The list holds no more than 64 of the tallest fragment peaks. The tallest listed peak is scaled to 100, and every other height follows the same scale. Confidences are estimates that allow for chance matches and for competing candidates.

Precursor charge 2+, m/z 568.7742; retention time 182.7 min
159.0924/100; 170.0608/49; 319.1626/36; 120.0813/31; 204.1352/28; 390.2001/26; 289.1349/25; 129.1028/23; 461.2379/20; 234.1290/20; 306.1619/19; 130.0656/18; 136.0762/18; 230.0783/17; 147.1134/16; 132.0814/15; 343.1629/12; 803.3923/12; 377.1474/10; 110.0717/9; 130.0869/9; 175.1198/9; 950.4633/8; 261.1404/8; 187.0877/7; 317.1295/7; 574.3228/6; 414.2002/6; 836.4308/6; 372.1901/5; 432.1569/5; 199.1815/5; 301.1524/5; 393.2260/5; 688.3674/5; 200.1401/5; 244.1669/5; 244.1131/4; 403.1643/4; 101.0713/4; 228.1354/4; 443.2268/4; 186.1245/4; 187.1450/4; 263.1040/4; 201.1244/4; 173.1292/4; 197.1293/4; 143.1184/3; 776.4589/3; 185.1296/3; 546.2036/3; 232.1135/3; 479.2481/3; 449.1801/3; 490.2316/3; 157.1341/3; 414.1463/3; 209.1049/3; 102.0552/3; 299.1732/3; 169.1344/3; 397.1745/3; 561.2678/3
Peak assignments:
m/z 147.1134: y1
m/z 204.1352: y2
m/z 319.1626: y3
m/z 390.2001: y4
m/z 461.2379: y5
m/z 574.3228: y6
m/z 688.3674: y7
m/z 803.3923: y8
m/z 950.4633: y9
m/z 449.1801: b3
m/z 129.1028: y1-H2O
m/z 130.0869: y1-NH3
m/z 186.1245: y2-H2O
m/z 301.1524: y3-H2O
m/z 372.1901: y4-H2O
m/z 546.2036: b4-NH3
m/z 306.1619: a2
m/z 157.1341: int LA-CO
m/z 185.1296: int LA
m/z 200.1401: int NL-CO
m/z 228.1354: int NL
m/z 230.0783: int DN
m/z 263.1040: int FD
m/z 299.1732: int NLA
m/z 343.1629: int DNL
m/z 377.1474: int FDN
m/z 414.2002: int DNLA
m/z 490.2316: int FDNL
m/z 120.0813: imm F
m/z 159.0924: imm W
Possible peptides:
1. WFDNLAAN[Deamidated]GK | 0.99
Formula: C52H73N13O16
Share of listed intensity explained: 61%
Measured neutral mass: 1135.534 Da
Residues whose order the peaks leave open: none

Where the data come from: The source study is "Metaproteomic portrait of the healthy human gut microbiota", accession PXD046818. Sample conditions: organism: human gut metagenome; material: feces; clinical group: healthy. Protease for the digest: trypsin. MS2 spectra: HCD, acquired on orbitrap.